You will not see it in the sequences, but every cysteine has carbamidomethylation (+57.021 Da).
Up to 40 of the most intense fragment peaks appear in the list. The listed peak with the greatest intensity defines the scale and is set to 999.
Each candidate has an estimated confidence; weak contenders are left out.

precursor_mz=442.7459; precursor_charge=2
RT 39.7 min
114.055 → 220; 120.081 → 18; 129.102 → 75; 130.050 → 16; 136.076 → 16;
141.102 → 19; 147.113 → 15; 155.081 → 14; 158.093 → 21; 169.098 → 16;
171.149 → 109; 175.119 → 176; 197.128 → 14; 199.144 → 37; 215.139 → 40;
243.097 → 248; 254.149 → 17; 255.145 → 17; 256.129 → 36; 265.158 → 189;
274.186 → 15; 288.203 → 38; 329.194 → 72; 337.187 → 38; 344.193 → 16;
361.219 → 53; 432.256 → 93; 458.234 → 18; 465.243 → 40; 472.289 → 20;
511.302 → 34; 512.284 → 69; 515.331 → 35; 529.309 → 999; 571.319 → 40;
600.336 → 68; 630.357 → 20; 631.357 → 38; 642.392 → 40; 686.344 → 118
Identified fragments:
175.119	y1 +R
274.186	y2 +V
361.219	y3 +S
432.256	y4 +A
529.309	y5 +P
265.158	y5²⁺
642.392	y6 +L
114.055	b1 +[+42.0106]-A
243.097	b2 +E
158.093	y1-NH3
344.193	y3-NH3
511.302	y5-H2O
512.284	y5-NH3
141.102	int(PA-CO)
169.098	int(PA)
256.129	int(PAS)
Top hit: [+42.0106]-AELPASVR
Probability correct: 0.95
Could also be: none
Elemental formula: C38H65N11O13; Calculated monoisotopic mass: 883.4763 Da; Precursor mass error: +1.0 ppm; Explained intensity: 71%; Order taken from the database: none

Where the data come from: Sample from Homo sapiens. How were the ions fragmented? By HCD.